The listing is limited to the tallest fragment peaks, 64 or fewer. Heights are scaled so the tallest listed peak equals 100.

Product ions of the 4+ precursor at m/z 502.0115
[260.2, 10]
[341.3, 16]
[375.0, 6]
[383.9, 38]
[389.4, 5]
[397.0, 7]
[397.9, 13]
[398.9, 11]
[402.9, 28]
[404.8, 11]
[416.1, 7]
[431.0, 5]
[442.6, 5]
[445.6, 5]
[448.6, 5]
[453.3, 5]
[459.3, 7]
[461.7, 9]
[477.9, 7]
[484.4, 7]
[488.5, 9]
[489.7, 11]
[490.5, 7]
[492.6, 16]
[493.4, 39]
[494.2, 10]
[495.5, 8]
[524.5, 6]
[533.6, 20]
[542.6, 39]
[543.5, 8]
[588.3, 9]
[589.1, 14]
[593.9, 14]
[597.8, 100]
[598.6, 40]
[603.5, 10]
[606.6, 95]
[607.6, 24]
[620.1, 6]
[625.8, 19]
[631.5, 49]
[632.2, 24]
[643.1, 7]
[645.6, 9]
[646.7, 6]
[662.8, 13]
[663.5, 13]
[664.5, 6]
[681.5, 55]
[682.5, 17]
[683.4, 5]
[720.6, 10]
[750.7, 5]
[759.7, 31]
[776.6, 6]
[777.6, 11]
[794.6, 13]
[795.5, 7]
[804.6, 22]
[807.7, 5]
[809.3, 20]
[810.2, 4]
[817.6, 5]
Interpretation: ILHSDDIQEHTLDVEIK - high, 99%
Modifications: none; Formula: C87H141N23O31; Monoisotopic mass: 2004.0164 Da; Intensity explained: 42%; Source protein: Metallo-beta-lactamase domain-containing protein (SELMODRAFT_140607, D8QRZ4); Organism: Selaginella moellendorffii; Stretches of unproven order: H3-D5, I16-K17
Assigned peaks:
| m/z | ion |
|---|---|
| 260.2 | y2 |
| 341.3 | b6(2+) |
| 397.9 | b7(2+) |
| 404.8 | y10(3+) |
| 461.7 | b8(2+) |
| 477.9 | y8(2+) |
| 488.5 | y4 |
| 542.6 | y9(2+) |
| 593.9 | y15(3+) |
| 603.5 | y5 |
| 606.6 | y10(2+) |
| 631.5 | y16(3+) |
| 645.6 | b11(2+) |
| 662.8 | y11(2+) |
| 681.5 | b6 |
| 682.5 | b6 isotope |
| 720.6 | y12(2+) |
| 759.7 | b13(2+) |
| 809.3 | b14(2+) |
| 817.6 | y7 |

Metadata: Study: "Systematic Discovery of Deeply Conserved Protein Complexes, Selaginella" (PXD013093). Origin (species): Selaginella moellendorffii. Sample details: run type: fraction series; material: green tissue; extract: native protein extract, size exclusion chromatography; fraction: SEC fraction 26. The digestion used trypsin. Acquisition instrument: Orbitrap Fusion Lumos. Low-resolution MS/MS; allow 0.5 m/z on fragment masses.